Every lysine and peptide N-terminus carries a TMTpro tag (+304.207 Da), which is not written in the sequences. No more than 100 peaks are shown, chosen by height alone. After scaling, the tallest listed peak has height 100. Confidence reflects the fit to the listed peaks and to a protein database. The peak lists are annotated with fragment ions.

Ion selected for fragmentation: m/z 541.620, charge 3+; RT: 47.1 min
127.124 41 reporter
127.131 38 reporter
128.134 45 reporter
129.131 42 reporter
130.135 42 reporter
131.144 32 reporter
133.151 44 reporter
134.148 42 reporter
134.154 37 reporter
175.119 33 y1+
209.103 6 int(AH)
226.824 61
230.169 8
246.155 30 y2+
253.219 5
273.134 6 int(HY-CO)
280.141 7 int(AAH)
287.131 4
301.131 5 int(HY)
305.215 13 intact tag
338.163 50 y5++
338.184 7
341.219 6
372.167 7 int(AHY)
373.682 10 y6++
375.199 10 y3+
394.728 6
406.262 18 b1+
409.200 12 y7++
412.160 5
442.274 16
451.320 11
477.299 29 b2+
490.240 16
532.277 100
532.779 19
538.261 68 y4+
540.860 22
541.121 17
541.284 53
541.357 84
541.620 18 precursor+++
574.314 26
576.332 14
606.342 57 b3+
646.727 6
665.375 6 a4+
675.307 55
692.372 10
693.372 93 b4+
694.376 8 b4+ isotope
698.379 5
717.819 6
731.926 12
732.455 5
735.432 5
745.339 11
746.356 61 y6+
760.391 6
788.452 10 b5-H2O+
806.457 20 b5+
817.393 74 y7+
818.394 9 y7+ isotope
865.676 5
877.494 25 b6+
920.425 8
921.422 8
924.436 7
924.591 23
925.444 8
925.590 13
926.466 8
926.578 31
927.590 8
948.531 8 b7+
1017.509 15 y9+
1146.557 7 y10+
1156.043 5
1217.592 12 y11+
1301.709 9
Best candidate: TAESIAAHYEAR (very high)
Modifications: only the fixed ones | Theoretical neutral mass: 1621.8385 Da | Share of listed intensity explained: 60% | Cleavages seen: 11 of 11 | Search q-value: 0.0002 | Species: Bdellovibrio bacteriovorus | Measured neutral mass: 1621.838 Da | Residues the ladder does not order: none

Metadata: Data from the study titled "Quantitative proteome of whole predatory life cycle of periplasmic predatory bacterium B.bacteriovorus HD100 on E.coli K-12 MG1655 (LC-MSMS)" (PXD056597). The sample is from Bdellovibrio bacteriovorus HD100. Sample conditions: strain: HD100 and K-12 MG1655; material: cell pellet; genotype: wild type; medium: Ca/HEPES buffer. Protease: trypsin. The data come from Orbitrap Fusion Lumos.